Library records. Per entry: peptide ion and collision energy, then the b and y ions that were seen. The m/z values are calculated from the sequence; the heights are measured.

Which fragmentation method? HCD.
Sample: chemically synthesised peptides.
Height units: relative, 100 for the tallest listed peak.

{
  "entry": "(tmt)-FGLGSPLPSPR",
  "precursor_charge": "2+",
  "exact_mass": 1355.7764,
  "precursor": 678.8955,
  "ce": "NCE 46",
  "moz": [980.552, 923.531, 901.534, 810.447, 788.450, 753.425, 691.398, 666.393, 604.366, 569.341, 547.344, 456.257, 434.260, 377.239, 359.204, 272.172, 175.119],
  "rel": [19, 5, 17, 14, 6, 6, 100, 22, 61, 3, 36, 36, 55, 36, 5, 41, 34],
  "assignment": ["y10", "y9", "b7", "y8", "b6", "y7", "b5", "y6", "b4", "y5", "b3", "y4", "b2", "b1", "y3", "y2", "y1"]
}

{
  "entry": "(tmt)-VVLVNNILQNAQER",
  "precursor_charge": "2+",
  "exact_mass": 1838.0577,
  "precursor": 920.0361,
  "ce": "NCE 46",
  "moz": [1411.765, 1298.681, 1199.613, 1085.570, 971.527, 868.545, 858.443, 754.502, 745.359, 640.460, 617.300, 541.391, 503.257, 432.220, 428.307, 329.239, 304.162, 175.119],
  "rel": [1, 1, 2, 1, 2, 12, 4, 14, 3, 17, 4, 41, 7, 3, 69, 100, 5, 36],
  "assignment": ["y12", "y11", "y10", "y9", "y8", "b6", "y7", "b5", "y6", "b4", "y5", "b3", "y4", "y3", "b2", "b1", "y2", "y1"]
}

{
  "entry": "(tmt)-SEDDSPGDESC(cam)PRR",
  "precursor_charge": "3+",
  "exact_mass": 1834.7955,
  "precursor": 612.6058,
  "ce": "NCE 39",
  "moz": [1032.432, 831.349, 804.378, 763.331, 676.299, 675.336, 638.273, 580.759, 561.272, 537.243, 460.206, 446.245, 428.273, 402.693, 338.171, 317.202, 294.655, 214.640, 175.119],
  "rel": [19, 10, 6, 51, 96, 7, 17, 100, 33, 27, 8, 7, 5, 84, 26, 7, 4, 9, 57],
  "assignment": ["b8", "b13^2", "y6", "b5", "b4", "y5", "y11^2", "y10^2", "b3", "y9^2", "y7^2", "b2", "y3", "y6^2", "y5^2", "b1", "y4^2", "y3^2", "y1"]
}

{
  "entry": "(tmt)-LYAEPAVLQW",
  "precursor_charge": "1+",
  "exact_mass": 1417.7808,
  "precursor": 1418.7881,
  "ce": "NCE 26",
  "moz": [1214.698, 1086.640, 1076.541, 973.556, 913.478, 874.487, 842.441, 803.450, 713.398, 706.397, 577.355, 506.318, 446.240, 343.254, 333.156],
  "rel": [69, 74, 5, 88, 1, 33, 5, 7, 30, 100, 17, 12, 2, 6, 3],
  "assignment": ["b9", "b8", "y9", "b7", "y8", "b6", "y7", "b5", "y6", "b4", "b3", "b2", "y3", "b1", "y2"]
}

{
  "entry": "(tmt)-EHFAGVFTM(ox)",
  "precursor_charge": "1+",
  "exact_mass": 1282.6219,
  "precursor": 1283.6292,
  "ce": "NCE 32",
  "moz": [1118.583, 1017.536, 925.424, 870.467, 771.399, 714.377, 643.340, 641.296, 496.272, 414.169, 359.213, 267.101, 166.053],
  "rel": [20, 47, 5, 93, 100, 72, 89, 2, 76, 3, 34, 2, 3],
  "assignment": ["b8", "b7", "y8", "b6", "b5", "b4", "b3", "y6", "b2", "y3", "b1", "y2", "y1"]
}

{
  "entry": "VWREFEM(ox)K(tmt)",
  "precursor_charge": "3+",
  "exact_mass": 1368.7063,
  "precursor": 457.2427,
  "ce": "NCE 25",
  "moz": [847.410, 718.367, 652.354, 635.826, 571.299, 542.787, 523.311, 497.726, 442.256, 424.208, 376.276, 359.687, 286.155, 262.159],
  "rel": [9, 8, 3, 100, 4, 51, 18, 1, 7, 3, 42, 1, 5, 6],
  "assignment": ["b6", "b5", "y3", "y7^2", "b4", "y6^2", "y2", "b7^2", "b3", "b6^2", "y1", "b5^2", "b2", "y2^2"]
}

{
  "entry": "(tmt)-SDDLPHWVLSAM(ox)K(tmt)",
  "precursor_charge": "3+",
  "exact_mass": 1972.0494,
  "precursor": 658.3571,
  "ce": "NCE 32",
  "moz": [1216.671, 1079.612, 894.452, 893.533, 794.464, 757.393, 725.880, 713.908, 690.361, 681.380, 660.340, 657.366, 646.845, 608.839, 594.348, 590.303, 547.256, 540.769, 523.311, 447.730, 432.229, 376.276, 317.202],
  "rel": [1, 6, 23, 17, 30, 10, 1, 2, 4, 36, 49, 3, 17, 2, 10, 49, 26, 60, 8, 100, 4, 11, 1],
  "assignment": ["y8", "y7", "b6", "y6", "y5", "b5", "b11^2", "y10^2", "b10^2", "y4", "b4", "y9^2", "b9^2", "y8^2", "y3", "b8^2", "b3", "b7^2", "y2", "b6^2", "b2", "y1", "b1"]
}

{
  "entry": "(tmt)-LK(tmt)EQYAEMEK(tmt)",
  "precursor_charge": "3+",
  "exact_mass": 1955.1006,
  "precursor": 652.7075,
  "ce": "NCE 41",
  "moz": [1127.560, 1120.677, 999.502, 836.439, 765.401, 700.512, 660.882, 636.359, 596.361, 560.842, 505.318, 479.310, 415.281, 376.276, 350.760, 343.254],
  "rel": [13, 18, 20, 44, 42, 15, 49, 45, 37, 52, 52, 90, 60, 100, 15, 31],
  "assignment": ["y7", "b5", "y6", "y5", "y4", "b2", "b7^2", "y3", "b6^2", "b5^2", "y2", "b4^2", "b3^2", "y1", "b2^2", "b1"]
}

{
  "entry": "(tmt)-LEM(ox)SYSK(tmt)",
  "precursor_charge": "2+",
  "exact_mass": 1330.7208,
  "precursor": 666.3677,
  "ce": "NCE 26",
  "moz": [989.481, 956.460, 869.428, 860.439, 713.403, 706.364, 626.371, 619.332, 472.297, 463.308, 376.276, 343.254],
  "rel": [53, 13, 22, 55, 50, 16, 38, 26, 100, 45, 33, 90],
  "assignment": ["y6", "b6", "b5", "y5", "y4", "b4", "y3", "b3", "b2", "y2", "y1", "b1"]
}

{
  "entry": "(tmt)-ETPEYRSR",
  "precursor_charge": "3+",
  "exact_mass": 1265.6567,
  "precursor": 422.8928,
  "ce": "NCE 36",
  "moz": [807.411, 686.356, 546.780, 460.260, 454.733, 404.209, 359.213, 291.161, 262.151, 175.119],
  "rel": [9, 28, 5, 69, 15, 17, 37, 100, 22, 12],
  "assignment": ["y6", "b4", "b7^2", "b2", "y7^2", "y6^2", "b1", "y4^2", "y2", "y1"]
}

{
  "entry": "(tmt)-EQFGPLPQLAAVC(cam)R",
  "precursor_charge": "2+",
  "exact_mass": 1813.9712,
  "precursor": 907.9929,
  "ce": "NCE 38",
  "moz": [1640.867, 1480.836, 1456.773, 1381.768, 1328.714, 1310.731, 1239.693, 1181.646, 1126.609, 1124.625, 1027.572, 914.488, 901.498, 817.435, 788.414, 691.361, 689.376, 634.340, 576.292, 505.255, 487.271, 457.747, 434.218, 359.213, 335.150, 175.119],
  "rel": [3, 1, 11, 3, 19, 4, 4, 36, 13, 22, 4, 50, 75, 4, 14, 48, 12, 39, 15, 14, 93, 4, 11, 100, 16, 37],
  "assignment": ["b13", "b12", "y13", "b11", "y12", "b10", "b9", "y11", "b8", "y10", "y9", "y8", "b6", "y7", "b5", "b4", "y6", "b3", "y5", "y4", "b2", "y8^2", "y3", "b1", "y2", "y1"]
}

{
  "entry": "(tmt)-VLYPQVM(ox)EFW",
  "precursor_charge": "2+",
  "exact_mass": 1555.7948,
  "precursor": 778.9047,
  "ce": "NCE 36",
  "moz": [1205.644, 1076.601, 929.566, 830.497, 702.439, 605.386, 442.323, 352.166, 329.239, 205.097],
  "rel": [4, 4, 22, 65, 4, 100, 38, 9, 18, 12],
  "assignment": ["b8", "b7", "b6", "b5", "b4", "b3", "b2", "y2", "b1", "y1"]
}

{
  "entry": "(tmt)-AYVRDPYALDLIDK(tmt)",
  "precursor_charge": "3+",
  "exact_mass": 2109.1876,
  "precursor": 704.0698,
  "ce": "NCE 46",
  "moz": [1506.815, 1393.731, 1278.704, 1276.735, 1165.620, 1094.583, 1016.619, 945.582, 834.467, 832.498, 774.435, 753.911, 719.440, 717.471, 697.369, 639.856, 604.387, 590.345, 583.314, 563.339, 547.795, 491.303, 466.264, 464.271, 417.737, 376.276, 360.224, 301.207],
  "rel": [1, 14, 1, 2, 6, 5, 3, 3, 15, 9, 2, 1, 7, 18, 54, 6, 24, 2, 14, 43, 11, 46, 3, 72, 52, 100, 22, 45],
  "assignment": ["b11", "b10", "b9", "y9", "b8", "b7", "y7", "y6", "b5", "y5", "y11^2", "b11^2", "b4", "y4", "b10^2", "b9^2", "y3", "y8^2", "b8^2", "b3", "b7^2", "y2", "b6^2", "b2", "b5^2", "y1", "b4^2", "b1"]
}

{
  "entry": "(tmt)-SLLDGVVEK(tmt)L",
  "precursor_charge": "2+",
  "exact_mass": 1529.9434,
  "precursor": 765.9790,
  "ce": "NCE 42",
  "moz": [1214.756, 1101.672, 1042.598, 988.588, 913.556, 873.561, 816.539, 814.487, 717.471, 715.419, 700.432, 658.397, 618.402, 543.370, 489.360, 430.286, 317.202],
  "rel": [5, 11, 12, 18, 19, 43, 6, 46, 32, 53, 7, 100, 36, 32, 49, 78, 98],
  "assignment": ["y9", "y8", "b8", "y7", "b7", "y6", "y5", "b6", "y4", "b5", "b9^2", "b4", "y3", "b3", "y2", "b2", "b1"]
}